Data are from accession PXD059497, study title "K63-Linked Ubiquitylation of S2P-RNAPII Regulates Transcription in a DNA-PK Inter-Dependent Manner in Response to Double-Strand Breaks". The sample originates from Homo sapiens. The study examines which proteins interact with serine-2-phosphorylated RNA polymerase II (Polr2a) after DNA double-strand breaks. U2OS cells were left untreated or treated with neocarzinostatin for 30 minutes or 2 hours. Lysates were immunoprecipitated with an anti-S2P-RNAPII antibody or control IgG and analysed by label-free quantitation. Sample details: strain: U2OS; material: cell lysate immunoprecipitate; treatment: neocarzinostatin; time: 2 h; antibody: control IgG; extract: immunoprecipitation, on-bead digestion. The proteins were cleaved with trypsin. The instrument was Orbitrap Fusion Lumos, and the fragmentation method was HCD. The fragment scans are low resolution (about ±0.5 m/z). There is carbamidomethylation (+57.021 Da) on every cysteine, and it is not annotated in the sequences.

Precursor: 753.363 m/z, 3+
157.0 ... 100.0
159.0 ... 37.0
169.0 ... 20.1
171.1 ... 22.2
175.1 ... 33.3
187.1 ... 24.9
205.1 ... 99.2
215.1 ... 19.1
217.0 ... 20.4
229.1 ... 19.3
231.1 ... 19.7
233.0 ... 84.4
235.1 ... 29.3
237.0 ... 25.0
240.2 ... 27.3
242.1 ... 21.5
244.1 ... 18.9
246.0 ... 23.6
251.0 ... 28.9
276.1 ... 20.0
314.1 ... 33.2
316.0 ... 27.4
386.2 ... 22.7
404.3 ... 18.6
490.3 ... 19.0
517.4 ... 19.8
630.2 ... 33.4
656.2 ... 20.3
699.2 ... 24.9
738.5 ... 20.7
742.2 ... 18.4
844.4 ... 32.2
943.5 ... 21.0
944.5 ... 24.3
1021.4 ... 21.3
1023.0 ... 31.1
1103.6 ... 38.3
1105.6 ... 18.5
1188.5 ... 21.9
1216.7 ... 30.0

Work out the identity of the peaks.
ion	m/z
y2 +EK	276.1
y3 +K	404.3
y4 +L	517.4
y5 +L	630.2
y7 +VD	844.4
y8 +V	943.5
y9 +C	1103.6
y10 +L	1216.7
b2 +TM	233.0
y3-H2O	386.2
b2-H2O	215.1
a2	205.1

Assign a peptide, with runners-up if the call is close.
TMMFSEDEALCVVDLLKEK
Conf.: confident

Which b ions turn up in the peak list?
b2.

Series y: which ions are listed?
y2, y3, y4, y5, y7, y8, y9 and y10.

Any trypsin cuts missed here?
1 left uncut: after K17.

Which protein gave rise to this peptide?
Kinectin (KTN1, Q86UP2), residues 293 to 311.